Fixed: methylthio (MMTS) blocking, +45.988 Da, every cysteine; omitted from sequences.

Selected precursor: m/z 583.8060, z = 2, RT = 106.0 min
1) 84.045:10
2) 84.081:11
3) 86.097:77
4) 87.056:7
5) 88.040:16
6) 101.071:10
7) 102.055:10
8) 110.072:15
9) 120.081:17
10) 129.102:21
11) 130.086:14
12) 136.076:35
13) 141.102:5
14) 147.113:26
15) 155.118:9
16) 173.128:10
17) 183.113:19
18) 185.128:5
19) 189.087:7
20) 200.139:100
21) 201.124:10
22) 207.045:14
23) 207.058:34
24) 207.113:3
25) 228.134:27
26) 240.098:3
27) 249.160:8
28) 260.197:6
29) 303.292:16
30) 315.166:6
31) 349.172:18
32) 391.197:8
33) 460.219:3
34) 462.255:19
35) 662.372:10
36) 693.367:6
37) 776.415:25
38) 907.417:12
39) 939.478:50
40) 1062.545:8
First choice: NLYNSILSDK - 0.99
Chemical formula: C51H83N13O18
Precursor error: -0.4 ppm
Intensity explained: 71%
Backbone bonds with an ion: 6 of 9
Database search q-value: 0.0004
Protein's organism: Mus musculus
Precursor neutral mass: 1165.597 Da
Peak identities:
1) 84.045:10 = none
2) 84.081:11 = K-NH3 immonium
3) 86.097:77 = L/I immonium
4) 87.056:7 = a1+
5) 88.040:16 = D immonium
6) 101.071:10 = none
7) 102.055:10 = none
8) 110.072:15 = none
9) 120.081:17 = none
10) 129.102:21 = y1-H2O+
11) 130.086:14 = y1-NH3+
12) 136.076:35 = Y immonium
13) 141.102:5 = none
14) 147.113:26 = y1+
15) 155.118:9 = none
16) 173.128:10 = internal-SI-CO
17) 183.113:19 = internal-SI-H2O
18) 185.128:5 = none
19) 189.087:7 = none
20) 200.139:100 = a2+
21) 201.124:10 = internal-SI
22) 207.045:14 = none
23) 207.058:34 = none
24) 207.113:3 = none
25) 228.134:27 = b2+
26) 240.098:3 = none
27) 249.160:8 = none
28) 260.197:6 = none
29) 303.292:16 = none
30) 315.166:6 = internal-NSI
31) 349.172:18 = y3+
32) 391.197:8 = b3+
33) 460.219:3 = none
34) 462.255:19 = y4+
35) 662.372:10 = y6+
36) 693.367:6 = none
37) 776.415:25 = y7+
38) 907.417:12 = none
39) 939.478:50 = y8+
40) 1062.545:8 = none

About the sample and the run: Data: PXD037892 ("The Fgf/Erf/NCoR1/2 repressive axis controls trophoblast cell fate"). Species sampled: Mus musculus. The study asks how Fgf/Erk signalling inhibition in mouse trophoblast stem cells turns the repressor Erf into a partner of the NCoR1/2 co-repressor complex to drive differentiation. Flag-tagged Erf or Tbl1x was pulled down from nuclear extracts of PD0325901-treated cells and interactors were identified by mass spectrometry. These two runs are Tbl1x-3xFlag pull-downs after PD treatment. The sample: strain: TSGFP trophoblast stem cell line; material: trophoblast stem cells; genotype: Tbl1x-3xFlag overexpression; treatment: PD0325901; dose: 3 µM; extract: anti-FLAG co-immunoprecipitation of nuclear extract, on-bead digest; method: Q Exactive HF. Digestion was done with trypsin. Fragmentation: HCD.